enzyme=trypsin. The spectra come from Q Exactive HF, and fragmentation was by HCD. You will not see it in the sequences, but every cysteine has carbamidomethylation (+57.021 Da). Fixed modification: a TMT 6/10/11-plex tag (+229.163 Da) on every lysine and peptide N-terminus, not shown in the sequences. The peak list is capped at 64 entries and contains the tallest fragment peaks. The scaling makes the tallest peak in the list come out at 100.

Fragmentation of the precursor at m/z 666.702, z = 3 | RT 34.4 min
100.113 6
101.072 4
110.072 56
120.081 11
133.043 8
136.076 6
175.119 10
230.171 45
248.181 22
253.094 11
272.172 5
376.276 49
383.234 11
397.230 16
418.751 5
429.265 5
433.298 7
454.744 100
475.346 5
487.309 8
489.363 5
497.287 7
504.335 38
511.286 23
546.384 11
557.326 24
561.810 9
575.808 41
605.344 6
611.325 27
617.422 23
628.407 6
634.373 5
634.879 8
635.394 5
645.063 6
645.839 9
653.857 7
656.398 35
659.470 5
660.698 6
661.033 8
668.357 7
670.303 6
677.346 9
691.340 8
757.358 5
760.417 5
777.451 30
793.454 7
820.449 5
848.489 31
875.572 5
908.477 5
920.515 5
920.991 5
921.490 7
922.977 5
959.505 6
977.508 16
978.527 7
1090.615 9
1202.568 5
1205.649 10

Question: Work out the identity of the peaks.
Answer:
y1: 376.276
y2: 504.335
y3: 617.422
y4: 777.451
y5: 848.489
y7: 1090.615
y8: 1205.649
b2: 429.265
b3: 557.326
b4: 656.398
b5: 793.454
b5++: 397.230
b6: 908.477
b6++: 454.744
b7++: 511.286
b8++: 575.808
b9++: 611.325
b10++: 691.340
y2-NH3: 487.309
y4-NH3: 760.417
p-H2O+++: 660.698
internal-HN(deam): 253.094
Q immonium: 101.072
H immonium: 110.072
C(cam) immonium: 133.043
whole tag: 230.171
p-H2O+++ 13C: 661.033

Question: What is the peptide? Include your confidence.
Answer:
1) QAQVHN(deam)LEACLQK, 99%

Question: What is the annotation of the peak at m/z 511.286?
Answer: You are looking at b7++ at m/z 511.286, which corresponds to the first 7 residues (QAQVHNL), charge 2+.

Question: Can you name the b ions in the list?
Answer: b2, b3, b4, b5, b6, b7, b8, b9 and b10.

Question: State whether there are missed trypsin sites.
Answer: There are none.

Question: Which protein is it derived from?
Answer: Golgin subfamily A member 4 (Golga4, Q5U4E6), residues 822 to 834.